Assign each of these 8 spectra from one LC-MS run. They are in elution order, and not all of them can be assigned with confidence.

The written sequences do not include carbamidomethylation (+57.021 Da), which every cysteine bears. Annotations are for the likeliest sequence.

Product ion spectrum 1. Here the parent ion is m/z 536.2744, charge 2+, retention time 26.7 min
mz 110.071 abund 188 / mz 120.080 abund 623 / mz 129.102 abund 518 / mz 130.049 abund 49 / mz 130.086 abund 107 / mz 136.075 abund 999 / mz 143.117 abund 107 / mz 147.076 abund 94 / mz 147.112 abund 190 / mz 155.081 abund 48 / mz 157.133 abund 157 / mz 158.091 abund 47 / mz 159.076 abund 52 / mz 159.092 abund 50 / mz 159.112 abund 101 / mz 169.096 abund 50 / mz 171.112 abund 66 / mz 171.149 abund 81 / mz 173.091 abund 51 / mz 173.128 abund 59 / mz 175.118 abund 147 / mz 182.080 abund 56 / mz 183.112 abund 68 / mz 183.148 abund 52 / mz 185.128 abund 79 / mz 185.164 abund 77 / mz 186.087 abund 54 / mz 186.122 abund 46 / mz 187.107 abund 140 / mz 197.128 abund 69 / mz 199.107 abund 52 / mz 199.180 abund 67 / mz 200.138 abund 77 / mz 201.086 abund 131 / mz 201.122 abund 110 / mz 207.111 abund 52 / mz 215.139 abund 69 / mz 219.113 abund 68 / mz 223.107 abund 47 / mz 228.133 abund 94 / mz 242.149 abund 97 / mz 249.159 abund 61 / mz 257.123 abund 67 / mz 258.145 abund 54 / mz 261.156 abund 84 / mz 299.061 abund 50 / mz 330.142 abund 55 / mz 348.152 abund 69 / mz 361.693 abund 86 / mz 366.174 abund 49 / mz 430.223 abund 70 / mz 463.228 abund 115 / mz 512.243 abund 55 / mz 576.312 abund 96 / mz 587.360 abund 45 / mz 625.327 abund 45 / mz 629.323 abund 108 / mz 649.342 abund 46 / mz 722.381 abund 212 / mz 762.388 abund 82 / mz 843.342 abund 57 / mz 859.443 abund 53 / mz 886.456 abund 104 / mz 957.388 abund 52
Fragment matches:
m/z 147.08: y1 +Q
m/z 512.24: y4 +DHI
m/z 625.33: y5 +I
m/z 722.38: y6 +P
m/z 361.69: y6++
m/z 187.11: b2 +VS
m/z 130.05: y1-NH3
m/z 242.15: y2-H2O
m/z 169.10: b2-H2O
m/z 159.11: a2
m/z 330.14: internal-SYP-H2O
m/z 348.15: internal-SYP
m/z 366.17: internal-IDH
m/z 463.23: internal-PIDH
m/z 576.31: internal-PIDHI
m/z 110.07: H immonium
m/z 136.08: Y immonium
Call: VSYPIDHIQ (prob. 0.80)

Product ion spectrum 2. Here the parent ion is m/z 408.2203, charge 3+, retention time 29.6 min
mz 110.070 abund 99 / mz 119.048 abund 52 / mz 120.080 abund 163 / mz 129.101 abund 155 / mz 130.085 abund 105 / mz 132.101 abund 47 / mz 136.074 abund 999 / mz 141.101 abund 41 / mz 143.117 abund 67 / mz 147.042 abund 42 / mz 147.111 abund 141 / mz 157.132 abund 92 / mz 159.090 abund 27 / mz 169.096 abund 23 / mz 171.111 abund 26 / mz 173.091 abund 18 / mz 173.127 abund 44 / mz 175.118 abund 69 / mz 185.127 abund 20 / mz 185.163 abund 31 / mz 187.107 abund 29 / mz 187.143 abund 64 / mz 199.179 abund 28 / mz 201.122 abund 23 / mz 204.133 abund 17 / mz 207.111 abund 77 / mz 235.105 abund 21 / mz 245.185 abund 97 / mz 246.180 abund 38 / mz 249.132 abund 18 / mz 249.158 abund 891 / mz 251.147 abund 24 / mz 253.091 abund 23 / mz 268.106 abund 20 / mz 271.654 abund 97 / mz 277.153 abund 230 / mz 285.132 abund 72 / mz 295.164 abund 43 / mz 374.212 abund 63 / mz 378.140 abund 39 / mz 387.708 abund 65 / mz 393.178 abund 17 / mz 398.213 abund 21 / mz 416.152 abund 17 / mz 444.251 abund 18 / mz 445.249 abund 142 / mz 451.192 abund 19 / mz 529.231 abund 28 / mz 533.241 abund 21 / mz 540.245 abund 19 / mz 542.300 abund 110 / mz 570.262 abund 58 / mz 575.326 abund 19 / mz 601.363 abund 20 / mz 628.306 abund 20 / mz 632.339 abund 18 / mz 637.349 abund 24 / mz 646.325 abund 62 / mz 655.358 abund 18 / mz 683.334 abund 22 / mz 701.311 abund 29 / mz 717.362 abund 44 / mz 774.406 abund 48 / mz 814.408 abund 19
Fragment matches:
m/z 147.11: y1 +K
m/z 246.18: y2 +V
m/z 637.35: y5 +DYL
m/z 774.41: y6 +H
m/z 387.71: y6++
m/z 444.25: y7++ +I
m/z 235.11: b2 +YA
m/z 701.31: b6
m/z 129.10: y1-H2O
m/z 130.09: y1-NH3
m/z 207.11: a2
m/z 416.15: internal-HDY
m/z 110.07: H immonium
m/z 136.07: Y immonium
Call: YATIHDYLVK (prob. 0.90)

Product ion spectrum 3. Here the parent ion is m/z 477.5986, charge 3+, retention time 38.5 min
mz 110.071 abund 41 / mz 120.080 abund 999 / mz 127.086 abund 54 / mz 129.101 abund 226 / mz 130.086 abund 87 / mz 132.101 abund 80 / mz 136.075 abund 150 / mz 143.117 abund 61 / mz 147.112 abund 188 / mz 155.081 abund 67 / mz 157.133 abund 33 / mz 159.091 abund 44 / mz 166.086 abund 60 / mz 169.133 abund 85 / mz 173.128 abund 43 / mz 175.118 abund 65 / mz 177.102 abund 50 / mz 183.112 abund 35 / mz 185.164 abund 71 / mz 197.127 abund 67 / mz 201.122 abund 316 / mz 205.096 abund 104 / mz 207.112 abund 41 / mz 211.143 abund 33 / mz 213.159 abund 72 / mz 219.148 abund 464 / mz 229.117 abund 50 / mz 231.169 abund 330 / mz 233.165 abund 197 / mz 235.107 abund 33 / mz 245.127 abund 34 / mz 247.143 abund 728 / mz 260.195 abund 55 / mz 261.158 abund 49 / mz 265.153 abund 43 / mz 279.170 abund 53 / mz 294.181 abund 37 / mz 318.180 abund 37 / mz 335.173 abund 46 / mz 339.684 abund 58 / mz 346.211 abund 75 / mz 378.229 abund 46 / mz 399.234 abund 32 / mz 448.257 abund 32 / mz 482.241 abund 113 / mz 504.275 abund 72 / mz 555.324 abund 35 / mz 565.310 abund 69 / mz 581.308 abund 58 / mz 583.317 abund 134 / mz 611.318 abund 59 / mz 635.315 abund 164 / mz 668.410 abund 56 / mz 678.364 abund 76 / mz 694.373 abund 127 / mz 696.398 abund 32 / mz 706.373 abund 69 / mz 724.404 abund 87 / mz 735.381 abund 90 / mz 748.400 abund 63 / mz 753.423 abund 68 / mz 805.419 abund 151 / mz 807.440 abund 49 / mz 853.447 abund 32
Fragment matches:
m/z 147.11: y1 +K
m/z 335.17: y3 +GM
m/z 482.24: y4 +F
m/z 581.31: y5 +V
m/z 678.36: y6 +P
m/z 339.68: y6++
m/z 735.38: y7 +G
m/z 399.23: b3 +LRE
m/z 583.32: b5 +PS
m/z 696.40: b6 +L
m/z 753.42: b7 +G
m/z 129.10: y1-H2O
m/z 130.09: y1-NH3
m/z 127.09: b2-NH3++
m/z 565.31: b5-H2O
m/z 555.32: a5
m/z 668.41: a6
m/z 120.08: F immonium
Call: LREPSLGPVFGMK (prob. 0.99)

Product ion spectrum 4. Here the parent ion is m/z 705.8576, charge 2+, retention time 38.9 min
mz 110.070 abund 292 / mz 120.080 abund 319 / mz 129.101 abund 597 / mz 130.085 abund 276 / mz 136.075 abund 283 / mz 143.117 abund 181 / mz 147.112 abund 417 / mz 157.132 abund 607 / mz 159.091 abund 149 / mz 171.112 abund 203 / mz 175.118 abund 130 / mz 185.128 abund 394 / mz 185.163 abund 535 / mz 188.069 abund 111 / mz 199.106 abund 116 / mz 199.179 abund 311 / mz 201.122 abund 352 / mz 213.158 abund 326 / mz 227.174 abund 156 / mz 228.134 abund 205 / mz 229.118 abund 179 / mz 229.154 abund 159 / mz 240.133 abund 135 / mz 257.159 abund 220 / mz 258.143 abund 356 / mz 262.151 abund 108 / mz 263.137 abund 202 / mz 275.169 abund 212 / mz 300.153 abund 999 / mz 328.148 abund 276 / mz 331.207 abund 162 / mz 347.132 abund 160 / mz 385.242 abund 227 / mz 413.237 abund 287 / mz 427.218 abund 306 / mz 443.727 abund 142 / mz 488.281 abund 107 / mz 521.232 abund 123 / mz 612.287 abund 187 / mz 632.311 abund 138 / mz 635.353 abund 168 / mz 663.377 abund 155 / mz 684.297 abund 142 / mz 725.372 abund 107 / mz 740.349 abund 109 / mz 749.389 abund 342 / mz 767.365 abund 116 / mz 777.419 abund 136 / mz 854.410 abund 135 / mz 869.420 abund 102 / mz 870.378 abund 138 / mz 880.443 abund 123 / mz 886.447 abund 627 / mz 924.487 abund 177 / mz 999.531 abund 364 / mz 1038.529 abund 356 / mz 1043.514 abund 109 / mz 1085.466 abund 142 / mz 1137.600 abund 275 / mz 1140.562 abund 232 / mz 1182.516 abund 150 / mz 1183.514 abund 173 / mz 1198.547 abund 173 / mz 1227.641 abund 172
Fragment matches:
m/z 147.11: y1 +K
m/z 521.23: y5
m/z 684.30: y6 +Y
m/z 870.38: y7 +W
m/z 1085.47: y9 +NT
m/z 1198.55: y10 +L
m/z 213.16: b2 +VI
m/z 129.10: y1-H2O
m/z 130.09: y1-NH3
m/z 185.16: a2
m/z 136.08: Y immonium
m/z 159.09: W immonium
Call: VILNTWYGGEMK (prob. 0.45); else VIINTWYGGEMK (prob. 0.45)
The sequence fits with Ile and with Leu.

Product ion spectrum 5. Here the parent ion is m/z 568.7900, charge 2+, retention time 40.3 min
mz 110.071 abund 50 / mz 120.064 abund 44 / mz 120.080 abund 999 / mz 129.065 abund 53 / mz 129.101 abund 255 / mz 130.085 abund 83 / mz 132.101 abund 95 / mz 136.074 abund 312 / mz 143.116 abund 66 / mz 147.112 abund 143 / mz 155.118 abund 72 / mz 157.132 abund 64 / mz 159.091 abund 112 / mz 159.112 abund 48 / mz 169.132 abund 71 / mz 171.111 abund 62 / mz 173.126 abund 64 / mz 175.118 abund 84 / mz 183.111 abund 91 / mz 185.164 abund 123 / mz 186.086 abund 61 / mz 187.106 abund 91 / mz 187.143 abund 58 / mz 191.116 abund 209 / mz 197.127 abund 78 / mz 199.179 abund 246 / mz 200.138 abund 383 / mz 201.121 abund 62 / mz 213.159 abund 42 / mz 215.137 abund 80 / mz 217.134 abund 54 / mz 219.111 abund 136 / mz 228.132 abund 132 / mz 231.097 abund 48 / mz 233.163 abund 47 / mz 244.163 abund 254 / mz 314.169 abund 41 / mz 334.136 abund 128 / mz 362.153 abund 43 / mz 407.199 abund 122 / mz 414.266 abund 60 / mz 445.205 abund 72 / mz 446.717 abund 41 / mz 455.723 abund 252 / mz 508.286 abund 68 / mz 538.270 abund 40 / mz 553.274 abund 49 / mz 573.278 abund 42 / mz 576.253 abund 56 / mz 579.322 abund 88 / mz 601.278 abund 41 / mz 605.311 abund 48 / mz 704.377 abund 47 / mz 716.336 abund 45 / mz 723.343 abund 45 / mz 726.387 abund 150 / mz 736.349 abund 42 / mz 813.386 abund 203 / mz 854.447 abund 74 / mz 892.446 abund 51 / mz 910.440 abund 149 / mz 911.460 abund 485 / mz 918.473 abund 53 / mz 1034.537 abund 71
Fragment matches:
m/z 147.11: y1 +K
m/z 244.16: y2 +P
m/z 605.31: y5 +MMV
m/z 704.38: y6 +V
m/z 918.47: y8 +DV
m/z 219.11: b2 +FA
m/z 334.14: b3 +D
m/z 129.10: y1-H2O
m/z 130.09: y1-NH3
m/z 191.12: a2
m/z 314.17: internal-DVV
m/z 362.15: internal-VMM
m/z 445.21: internal-DVVM
m/z 120.08: F immonium
Call: FADVVMMVPK (prob. 0.75)

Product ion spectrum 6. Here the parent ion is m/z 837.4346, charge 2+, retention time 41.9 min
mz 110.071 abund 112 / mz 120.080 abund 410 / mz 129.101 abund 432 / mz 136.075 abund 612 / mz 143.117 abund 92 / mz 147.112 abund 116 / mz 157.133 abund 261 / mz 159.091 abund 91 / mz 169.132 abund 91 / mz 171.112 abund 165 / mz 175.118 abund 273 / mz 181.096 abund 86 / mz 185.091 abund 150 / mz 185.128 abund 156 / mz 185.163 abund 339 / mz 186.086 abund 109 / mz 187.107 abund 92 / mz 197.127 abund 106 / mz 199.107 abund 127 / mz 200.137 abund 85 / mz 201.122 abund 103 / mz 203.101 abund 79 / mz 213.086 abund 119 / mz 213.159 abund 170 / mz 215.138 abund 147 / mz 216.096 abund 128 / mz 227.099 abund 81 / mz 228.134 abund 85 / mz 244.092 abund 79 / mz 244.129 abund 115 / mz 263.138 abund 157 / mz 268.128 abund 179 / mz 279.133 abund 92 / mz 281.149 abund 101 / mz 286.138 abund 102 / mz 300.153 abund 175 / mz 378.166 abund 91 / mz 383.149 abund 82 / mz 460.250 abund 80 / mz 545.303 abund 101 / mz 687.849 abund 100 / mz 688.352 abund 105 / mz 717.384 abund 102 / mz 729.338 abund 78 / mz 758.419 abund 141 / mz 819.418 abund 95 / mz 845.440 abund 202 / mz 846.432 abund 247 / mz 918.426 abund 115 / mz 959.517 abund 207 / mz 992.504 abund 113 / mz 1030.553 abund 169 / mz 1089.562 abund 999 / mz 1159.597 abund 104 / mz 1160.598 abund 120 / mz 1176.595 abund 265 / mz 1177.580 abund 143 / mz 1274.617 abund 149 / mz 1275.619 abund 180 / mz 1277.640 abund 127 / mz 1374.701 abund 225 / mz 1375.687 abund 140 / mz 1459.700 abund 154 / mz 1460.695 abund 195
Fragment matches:
m/z 175.12: y1 +R
m/z 460.25: y4 +LGD
m/z 758.42: y8
m/z 845.44: y9 +S
m/z 992.50: y10 +F
m/z 1089.56: y11 +P
m/z 1176.60: y12 +S
m/z 1277.64: y13 +T
m/z 1374.70: y14 +P
m/z 687.85: y14++
m/z 185.13: b2 +AI
m/z 300.15: b3 +D
m/z 157.13: a2
m/z 186.09: internal-GGA
m/z 268.13: internal-PTS-H2O
m/z 286.14: internal-PTS
m/z 120.08: F immonium
m/z 688.35: y14++ 13C
Call: AIDPTSPFSGGAILGDR (prob. 0.90)

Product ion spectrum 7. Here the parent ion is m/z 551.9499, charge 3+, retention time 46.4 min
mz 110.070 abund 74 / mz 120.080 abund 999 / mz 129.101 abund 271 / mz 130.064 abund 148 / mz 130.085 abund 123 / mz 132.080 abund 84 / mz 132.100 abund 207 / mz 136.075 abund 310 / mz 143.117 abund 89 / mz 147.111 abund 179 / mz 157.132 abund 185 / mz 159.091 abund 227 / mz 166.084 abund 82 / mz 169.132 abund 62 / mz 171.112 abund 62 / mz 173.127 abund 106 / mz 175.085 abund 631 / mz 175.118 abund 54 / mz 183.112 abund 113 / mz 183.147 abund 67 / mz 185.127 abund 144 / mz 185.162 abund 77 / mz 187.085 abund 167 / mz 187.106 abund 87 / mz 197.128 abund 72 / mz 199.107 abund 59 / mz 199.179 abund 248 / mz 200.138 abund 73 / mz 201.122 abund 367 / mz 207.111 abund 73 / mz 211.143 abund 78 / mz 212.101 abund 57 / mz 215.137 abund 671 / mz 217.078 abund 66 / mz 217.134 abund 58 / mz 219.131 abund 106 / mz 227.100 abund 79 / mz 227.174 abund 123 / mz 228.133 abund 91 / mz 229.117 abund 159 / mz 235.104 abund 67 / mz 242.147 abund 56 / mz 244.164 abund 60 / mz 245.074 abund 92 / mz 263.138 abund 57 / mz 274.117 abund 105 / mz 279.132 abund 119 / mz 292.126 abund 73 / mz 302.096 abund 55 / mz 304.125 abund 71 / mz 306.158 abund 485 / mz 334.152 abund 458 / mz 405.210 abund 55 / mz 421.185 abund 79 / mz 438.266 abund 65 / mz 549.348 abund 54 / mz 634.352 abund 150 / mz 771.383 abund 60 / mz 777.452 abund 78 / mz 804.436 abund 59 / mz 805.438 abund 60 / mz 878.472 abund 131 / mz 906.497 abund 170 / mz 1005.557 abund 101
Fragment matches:
m/z 147.11: y1 +K
m/z 197.13: y3++ +FV
m/z 549.35: y4 +R
m/z 777.45: y6 +LD
m/z 906.50: y7 +E
m/z 1005.56: y8 +V
m/z 229.12: b2 +LD
m/z 129.10: y1-H2O
m/z 130.09: y1-NH3
m/z 201.12: a2
m/z 274.12: internal-GSF-H2O
m/z 292.13: internal-GSF
m/z 302.10: internal-DEG
m/z 120.08: F immonium
Call: LDEGSFVELDRFVK (prob. 0.85)

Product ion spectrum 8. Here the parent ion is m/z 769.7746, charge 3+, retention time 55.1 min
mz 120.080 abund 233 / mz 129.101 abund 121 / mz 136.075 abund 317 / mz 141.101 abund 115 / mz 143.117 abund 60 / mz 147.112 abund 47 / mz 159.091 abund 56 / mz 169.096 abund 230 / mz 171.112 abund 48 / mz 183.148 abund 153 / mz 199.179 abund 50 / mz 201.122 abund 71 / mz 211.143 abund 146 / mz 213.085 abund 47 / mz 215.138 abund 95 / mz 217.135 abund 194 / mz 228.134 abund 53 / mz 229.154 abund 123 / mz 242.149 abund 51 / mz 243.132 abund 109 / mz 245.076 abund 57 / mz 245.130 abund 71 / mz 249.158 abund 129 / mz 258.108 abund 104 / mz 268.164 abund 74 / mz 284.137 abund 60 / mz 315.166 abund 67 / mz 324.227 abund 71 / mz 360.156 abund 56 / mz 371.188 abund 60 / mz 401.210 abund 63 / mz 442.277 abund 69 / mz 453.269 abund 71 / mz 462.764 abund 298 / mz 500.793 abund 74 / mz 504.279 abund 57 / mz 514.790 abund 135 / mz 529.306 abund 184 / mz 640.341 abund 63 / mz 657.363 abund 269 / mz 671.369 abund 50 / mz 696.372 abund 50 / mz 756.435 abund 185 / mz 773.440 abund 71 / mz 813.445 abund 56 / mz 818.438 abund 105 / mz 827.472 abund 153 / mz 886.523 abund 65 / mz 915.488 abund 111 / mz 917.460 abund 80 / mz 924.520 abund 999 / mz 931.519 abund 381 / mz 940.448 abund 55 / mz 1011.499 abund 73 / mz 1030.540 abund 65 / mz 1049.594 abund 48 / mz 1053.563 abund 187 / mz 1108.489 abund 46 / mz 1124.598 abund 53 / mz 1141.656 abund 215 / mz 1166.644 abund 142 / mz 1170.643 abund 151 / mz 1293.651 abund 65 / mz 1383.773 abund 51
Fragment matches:
m/z 229.15: y2 +PL
m/z 442.28: y4 +GR
m/z 529.31: y5 +S
m/z 657.36: y6 +Q
m/z 756.44: y7 +V
m/z 827.47: y8 +A
m/z 924.52: y9 +P
m/z 462.76: y9++
m/z 1053.56: y10 +E
m/z 1166.64: y11 +L
m/z 201.12: b2 +IS
m/z 315.17: b3 +N
m/z 671.37: b6 +LKD
m/z 818.44: b7 +F
m/z 931.52: b8 +L
m/z 514.79: b9++ +P
m/z 1141.66: b10 +I
m/z 1383.77: b12 +LE
m/z 211.14: y2-H2O
m/z 640.34: y6-NH3
m/z 401.21: b7-NH3++
m/z 141.10: internal-PA-CO
m/z 143.12: internal-AV-CO
m/z 169.10: internal-PA
m/z 171.11: internal-AV
m/z 215.14: internal-LE-CO
m/z 228.13: internal-NL
m/z 243.13: internal-LE
m/z 268.16: internal-PAV
m/z 324.23: internal-LPI
m/z 453.27: internal-PILE
m/z 504.28: internal-LKDF
m/z 120.08: F immonium
Call: ISNLKDFLPILEPAVQSGRPL (prob. 0.99)

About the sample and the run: Sample details: organism: human gut metagenome; material: feces (ex vivo cultured gut microbiota). The digesting enzyme was trypsin. Data were collected with HCD fragmentation on Orbitrap Exploris 480.